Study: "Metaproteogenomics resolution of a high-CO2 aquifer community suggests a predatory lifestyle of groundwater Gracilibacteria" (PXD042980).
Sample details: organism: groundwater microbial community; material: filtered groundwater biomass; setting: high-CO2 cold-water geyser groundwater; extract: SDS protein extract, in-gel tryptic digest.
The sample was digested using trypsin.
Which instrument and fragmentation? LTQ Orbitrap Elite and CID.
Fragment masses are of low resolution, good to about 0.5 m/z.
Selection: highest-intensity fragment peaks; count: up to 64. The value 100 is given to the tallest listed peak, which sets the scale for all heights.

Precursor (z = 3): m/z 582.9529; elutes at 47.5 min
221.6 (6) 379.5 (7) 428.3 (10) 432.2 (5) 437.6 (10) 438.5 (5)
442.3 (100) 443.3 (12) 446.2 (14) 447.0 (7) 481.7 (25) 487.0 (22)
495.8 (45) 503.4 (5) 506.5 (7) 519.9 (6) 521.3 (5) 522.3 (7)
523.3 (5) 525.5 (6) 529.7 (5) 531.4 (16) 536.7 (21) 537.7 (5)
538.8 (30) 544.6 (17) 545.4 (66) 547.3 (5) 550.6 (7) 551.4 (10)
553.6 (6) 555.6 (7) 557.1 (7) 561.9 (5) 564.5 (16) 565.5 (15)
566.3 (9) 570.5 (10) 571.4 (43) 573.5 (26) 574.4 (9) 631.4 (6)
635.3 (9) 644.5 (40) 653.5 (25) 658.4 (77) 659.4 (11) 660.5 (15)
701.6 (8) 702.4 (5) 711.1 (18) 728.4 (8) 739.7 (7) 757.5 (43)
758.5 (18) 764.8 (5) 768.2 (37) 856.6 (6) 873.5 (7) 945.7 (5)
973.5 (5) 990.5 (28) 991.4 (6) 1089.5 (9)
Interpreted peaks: y4 at 442.3, y5 +E at 571.4, y6 +S at 658.4, y7 +V at 757.5, y7²⁺ at 379.5, y8 +V at 856.6, y11²⁺ +YHY at 660.5, y12²⁺ +T at 711.1, y13²⁺ +N at 768.2, b4 at 428.3, b6 +YH at 728.4, b7²⁺ +Y at 446.2, b8 +V at 990.5, b8²⁺ at 495.8, b9 +V at 1089.5, b9²⁺ at 545.4, b11²⁺ +SE at 653.5, b7-H2O at 873.5, b11-H2O²⁺ at 644.5, y4 13C at 443.3, y6 13C at 659.4, b8 13C at 991.4
Candidate sequences:
1. DPNTYHYVVSEPLGR (very strong)
Monoisotopic mass: 1745.8373 Da | Backbone bonds with an ion: 9 of 14 | Neutral mass: 1745.837 Da | Residues the ladder does not order: D1-P2, Y5-H6, P12-R15